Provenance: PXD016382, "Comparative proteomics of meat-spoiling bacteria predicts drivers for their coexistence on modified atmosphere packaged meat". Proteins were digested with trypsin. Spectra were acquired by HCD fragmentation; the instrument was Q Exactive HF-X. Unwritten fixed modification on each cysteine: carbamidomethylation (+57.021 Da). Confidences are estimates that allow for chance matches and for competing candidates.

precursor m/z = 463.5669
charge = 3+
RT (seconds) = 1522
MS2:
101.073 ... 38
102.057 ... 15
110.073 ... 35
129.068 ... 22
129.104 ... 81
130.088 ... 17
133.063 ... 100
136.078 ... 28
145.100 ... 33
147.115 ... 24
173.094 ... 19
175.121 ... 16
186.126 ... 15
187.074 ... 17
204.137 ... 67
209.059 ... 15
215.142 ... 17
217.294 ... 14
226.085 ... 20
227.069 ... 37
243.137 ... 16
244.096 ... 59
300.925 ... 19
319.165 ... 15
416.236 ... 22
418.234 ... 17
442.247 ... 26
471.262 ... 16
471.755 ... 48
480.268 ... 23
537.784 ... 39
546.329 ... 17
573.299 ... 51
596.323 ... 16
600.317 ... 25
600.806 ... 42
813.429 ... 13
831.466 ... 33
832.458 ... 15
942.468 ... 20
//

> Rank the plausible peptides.
DQADQGEVKVDGK 99%

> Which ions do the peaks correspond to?
y_1: 147.12
y_2: 204.14
y_3: 319.17
y_4: 418.23
y_5: 546.33
y_8: 831.47
y_8++: 416.24
y_9++: 480.27
y_10++: 537.78
y_11++: 573.30
b_2: 244.10
y_1-H2O: 129.10
y_1-NH3: 130.09
y_2-H2O: 186.13
y_9-H2O++: 471.26
y_9-NH3++: 471.76
b_2-H2O: 226.09
b_2-NH3: 227.07
internal AD: 187.07
imm. Q: 101.07
imm. E: 102.06

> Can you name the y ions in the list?
y1, y2, y3, y4, y5, y8, y9, y10 and y11.

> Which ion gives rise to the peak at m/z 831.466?
The ion y_8 gives the peak at m/z 831.466; it corresponds to the last 8 residues (GEVKVDGK), charge 1+.